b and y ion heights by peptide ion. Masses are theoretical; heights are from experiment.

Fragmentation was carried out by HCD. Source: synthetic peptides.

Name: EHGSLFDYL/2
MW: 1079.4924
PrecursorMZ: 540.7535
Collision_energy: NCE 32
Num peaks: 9
132.102 598 y1
267.109 443 b2
295.165 283 y2
324.130 168 b3
411.162 135 b4
524.246 323 b5
671.315 192 b6
786.342 999 b7
949.405 254 b8

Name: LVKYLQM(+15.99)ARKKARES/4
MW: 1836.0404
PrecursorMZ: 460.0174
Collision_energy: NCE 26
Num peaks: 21
106.050 16 y1
213.160 66 b2
295.666 9 y5^2
341.255 5 b3
373.234 12 b6^2
407.556 12 y10^3
437.764 10 y7^2
445.250 23 y11^3
462.231 16 y4
473.283 30 y8^2
499.605 109 y12^3
504.318 9 b4
542.303 999 y13^3
546.801 93 y9^2
575.326 507 y14^3
590.326 7 y5
610.830 48 y10^2
617.402 8 b5
624.368 6 b10^2
667.372 46 y11^2
748.904 95 y12^2

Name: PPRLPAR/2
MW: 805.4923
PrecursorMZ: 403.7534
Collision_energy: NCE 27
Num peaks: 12
175.119 999 y1
195.113 67 b2
306.701 464 y5^2
316.698 44 b6^2
343.209 101 y3
351.214 156 b3
355.227 795 y6^2
456.293 330 y4
464.298 77 b4
612.394 65 y5
632.388 702 b6
709.447 89 y6